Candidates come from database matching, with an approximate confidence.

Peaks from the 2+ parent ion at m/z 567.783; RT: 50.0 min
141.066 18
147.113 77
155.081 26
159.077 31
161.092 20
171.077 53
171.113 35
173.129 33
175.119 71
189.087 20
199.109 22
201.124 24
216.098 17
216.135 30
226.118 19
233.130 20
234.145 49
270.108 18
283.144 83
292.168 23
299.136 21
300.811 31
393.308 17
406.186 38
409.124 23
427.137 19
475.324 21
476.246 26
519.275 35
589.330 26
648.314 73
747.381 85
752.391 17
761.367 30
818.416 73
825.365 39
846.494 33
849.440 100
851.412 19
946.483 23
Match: STQAVELAC[+57.0215]R
Probability correct: 99%
Theoretical neutral mass: 1133.5499 Da
Bonds covered: 7 of 9
Protein match: Ataxin-10 (Atxn10, Q9ER24)
Residues: 57-66
Protein's organism: Rattus norvegicus
Neutral mass: 1133.551 Da
Interpreted peaks:
a2	161.092
b2-H2O	171.077
y1	175.119
b2	189.087
b3-H2O	299.136
y3	406.186
y4	519.275
y5	648.314
y6	747.381
y7	818.416
y8	946.483

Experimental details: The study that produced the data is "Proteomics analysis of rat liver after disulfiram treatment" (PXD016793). The sample was taken from Rattus norvegicus. The digestion used trypsin. Instrument and fragmentation method: Q Exactive, HCD.